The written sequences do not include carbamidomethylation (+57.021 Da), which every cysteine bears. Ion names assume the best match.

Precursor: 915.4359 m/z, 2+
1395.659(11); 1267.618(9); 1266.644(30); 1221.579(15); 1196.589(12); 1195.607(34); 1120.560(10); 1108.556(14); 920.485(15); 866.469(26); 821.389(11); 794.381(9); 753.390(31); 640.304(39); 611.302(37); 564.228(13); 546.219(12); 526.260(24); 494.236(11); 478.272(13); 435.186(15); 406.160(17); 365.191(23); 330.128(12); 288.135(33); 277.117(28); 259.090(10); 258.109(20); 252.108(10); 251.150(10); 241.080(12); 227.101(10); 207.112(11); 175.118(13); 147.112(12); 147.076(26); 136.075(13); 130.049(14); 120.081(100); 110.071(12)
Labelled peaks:
  110.07 imm. H
  120.08 imm. F
  130.05 y1-NH3
  147.08 y1
  251.15 HI internal
  252.11 NH internal
  258.11 y2-H2O
  259.09 y2-NH3
  277.12 FE internal
  288.14 b3-H2O
  330.13 EEA internal
  365.19 INH internal
  406.16 FEE internal
  435.19 b4
  478.27 LINH internal
  494.24 NHIE internal
  526.26 y4
  546.22 b5-H2O
  564.23 b5
  640.30 y5
  753.39 y6
  866.47 y7
  1108.56 y9
  1195.61 y10
  1266.64 y11
  1395.66 y12
Possible peptides:
1) ASFEEASNQLINHIEQ, probability 99%
Mods: none; Mass error: -1.0 ppm; Organism: Homo sapiens; Measured neutral mass: 1828.857 Da

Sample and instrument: The sample was obtained from Homo sapiens. Sample conditions: material: colorectal tissue, microdissected cells (FFPE); clinical group: cancer. Fragment ions were generated by HCD.